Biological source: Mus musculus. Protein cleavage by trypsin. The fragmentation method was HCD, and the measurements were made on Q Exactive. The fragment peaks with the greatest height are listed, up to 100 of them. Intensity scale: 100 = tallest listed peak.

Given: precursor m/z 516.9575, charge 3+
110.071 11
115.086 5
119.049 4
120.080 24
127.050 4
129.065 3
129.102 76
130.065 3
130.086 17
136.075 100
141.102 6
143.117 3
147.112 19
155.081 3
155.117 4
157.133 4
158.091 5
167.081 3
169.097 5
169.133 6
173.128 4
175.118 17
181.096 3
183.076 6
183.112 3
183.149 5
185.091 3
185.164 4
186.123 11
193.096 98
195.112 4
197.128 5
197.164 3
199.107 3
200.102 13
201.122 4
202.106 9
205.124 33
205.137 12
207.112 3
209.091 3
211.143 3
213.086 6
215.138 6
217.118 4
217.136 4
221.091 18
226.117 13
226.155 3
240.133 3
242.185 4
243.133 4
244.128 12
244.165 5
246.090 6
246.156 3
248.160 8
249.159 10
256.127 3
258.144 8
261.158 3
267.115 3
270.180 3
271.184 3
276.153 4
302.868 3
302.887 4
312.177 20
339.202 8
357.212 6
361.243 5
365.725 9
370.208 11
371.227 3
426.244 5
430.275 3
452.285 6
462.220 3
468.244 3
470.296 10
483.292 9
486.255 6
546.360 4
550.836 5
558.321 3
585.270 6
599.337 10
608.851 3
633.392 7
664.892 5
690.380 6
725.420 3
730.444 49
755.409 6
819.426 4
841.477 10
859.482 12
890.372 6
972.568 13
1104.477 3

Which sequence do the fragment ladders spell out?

Converting the precursor at m/z 516.9575 (3+) to neutral mass gives 1547.851 Da.

Start at 19.018 (water plus a proton) and follow the y series from the C-terminus:
y1 147.112: +128.094 = K
y2 248.160: +101.048 = T
y3 361.243: +113.083 = L/I
y4 546.360: +185.117 = K(+57.02)
y5 633.392: +87.032 = S
y6 730.444: +97.052 = P
y7 859.482: +129.038 = E
y8 972.568: +113.086 = L/I
Step from the final y ion to the whole peptide (MH+): 576.29 = residues not identified by this step

With a proton (1.007) as the starting point, the b ladder from the N-terminus reads:
b2 221.091: +220.084 = possibly G + Y (order not shown)
b? 690.380: +469.289 = residues not identified by this step
b? 819.426: +129.046 = E

Across the two ladders, b 221.091 to the complement of y 972.568: 356.21 = residues not identified by this step

The steps fix <220.084><356.21>LEPSK(+57.02)LTK, where a mass stands for residues that they leave open. Any L could be I.

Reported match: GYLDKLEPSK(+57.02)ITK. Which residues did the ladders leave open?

The gap of 220.084 is GY, calculated 220.085.
The gap of 356.21 is LDK, calculated 356.206.
Calculated mass 1547.856 Da; observed 1547.851 Da.

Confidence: probable
Matched peaks:
129.102: y1-H2O
130.086: y1-NH3
136.075: Imm-Y
147.112: y1
167.081: PS-H2O internal
185.091: PS internal
193.096: a2
197.128: IT-H2O internal
215.138: IT internal
221.091: b2
242.185: KL internal
243.133: LE internal
244.128: DK internal
248.160: y2
357.212: y6-NH3²⁺
361.243: y3
365.725: y6²⁺
370.208: PSK(+57.02) internal
371.227: KLE internal
470.296: LDKL internal
483.292: PSK(+57.02)I internal
486.255: DKLE internal
546.360: y4
550.836: y9²⁺
633.392: y5
664.892: y11²⁺
690.380: b6
730.444: y6
819.426: b7
841.477: y7-H2O
859.482: y7
972.568: y8